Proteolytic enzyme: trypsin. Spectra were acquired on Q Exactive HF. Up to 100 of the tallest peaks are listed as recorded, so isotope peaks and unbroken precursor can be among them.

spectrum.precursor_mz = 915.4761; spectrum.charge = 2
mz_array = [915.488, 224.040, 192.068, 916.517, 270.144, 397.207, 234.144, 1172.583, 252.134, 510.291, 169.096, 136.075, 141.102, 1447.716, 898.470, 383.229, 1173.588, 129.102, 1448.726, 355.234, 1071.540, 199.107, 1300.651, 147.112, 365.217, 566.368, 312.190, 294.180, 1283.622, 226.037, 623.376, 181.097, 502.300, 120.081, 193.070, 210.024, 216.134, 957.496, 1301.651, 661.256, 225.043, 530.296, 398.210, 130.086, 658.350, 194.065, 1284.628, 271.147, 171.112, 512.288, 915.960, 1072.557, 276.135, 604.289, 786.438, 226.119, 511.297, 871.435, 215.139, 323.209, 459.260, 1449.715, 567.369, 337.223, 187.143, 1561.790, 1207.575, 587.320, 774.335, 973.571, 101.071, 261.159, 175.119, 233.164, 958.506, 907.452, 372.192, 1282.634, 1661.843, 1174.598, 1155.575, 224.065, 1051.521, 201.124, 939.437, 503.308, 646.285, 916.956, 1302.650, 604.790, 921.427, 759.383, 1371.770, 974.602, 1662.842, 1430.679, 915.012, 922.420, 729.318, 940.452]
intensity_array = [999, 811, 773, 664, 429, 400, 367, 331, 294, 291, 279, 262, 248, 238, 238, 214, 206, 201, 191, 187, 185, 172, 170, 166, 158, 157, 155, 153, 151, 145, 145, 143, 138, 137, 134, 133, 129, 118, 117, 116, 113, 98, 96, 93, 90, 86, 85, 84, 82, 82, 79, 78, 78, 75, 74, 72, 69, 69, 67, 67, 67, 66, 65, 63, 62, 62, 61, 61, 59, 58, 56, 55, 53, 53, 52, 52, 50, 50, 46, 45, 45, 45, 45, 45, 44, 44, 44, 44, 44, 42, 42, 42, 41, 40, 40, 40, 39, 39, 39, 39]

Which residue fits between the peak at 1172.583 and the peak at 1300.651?
A gap of 128.068 fits glutamine (Q), residue mass 128.059.

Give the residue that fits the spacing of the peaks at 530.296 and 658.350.
Between the peaks lies a gap of 128.054, matching glutamine (Q), for which the residue mass is 128.059.

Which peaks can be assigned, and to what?
147.112 (y1 +K); 234.144 (y2 +S); 397.207 (y3 +Y); 510.291 (y4 +L); 623.376 (y5 +L); 786.438 (y6 +Y); 957.496 (y8 +GN); 1071.540 (y9 +N); 1172.583 (y10 +T); 1300.651 (y11 +Q); 1447.716 (y12 +F); 1661.843 (y14 +TL); 169.096 (b2 +AP); 270.144 (b3 +T); 383.229 (b4 +L); 530.296 (b5 +F); 658.350 (b6 +Q); 1207.575 (b11); 129.102 (y1-H2O); 130.086 (y1-NH3); 216.134 (y2-H2O); 1155.575 (y10-NH3); 1282.634 (y11-H2O); 1283.622 (y11-NH3); 1430.679 (y12-NH3); 871.435 (y15-NH3 2+); 252.134 (b3-H2O); 365.217 (b4-H2O); 512.288 (b5-H2O); 141.102 (a2); 355.234 (a4); 502.300 (a5); 171.112 (internal-PT-CO); 181.097 (internal-PT-H2O); 187.143 (internal-TL-CO); 199.107 (internal-PT); 215.139 (internal-TL); 233.164 (internal-LF-CO); 261.159 (internal-LF); 276.135 (internal-FQ); 294.180 (internal-PTL-H2O); 312.190 (internal-PTL); 459.260 (internal-PTLF); 587.320 (internal-PTLFQ); 101.071 (Q immonium); 120.081 (F immonium); 136.075 (Y immonium); 271.147 (b3 M+1); 398.210 (y3 M+1); 503.308 (a5 M+1); 511.297 (y4 M+1); 958.506 (y8 M+1); 1173.588 (y10 M+1); 1174.598 (y10 M+2); 1284.628 (y11-NH3 M+1); 1301.651 (y11 M+1); 1302.650 (y11 M+2); 1448.726 (y12 M+1); 1662.842 (y14 M+1)

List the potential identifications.
APTLFQTNGNYLLYSK - 99%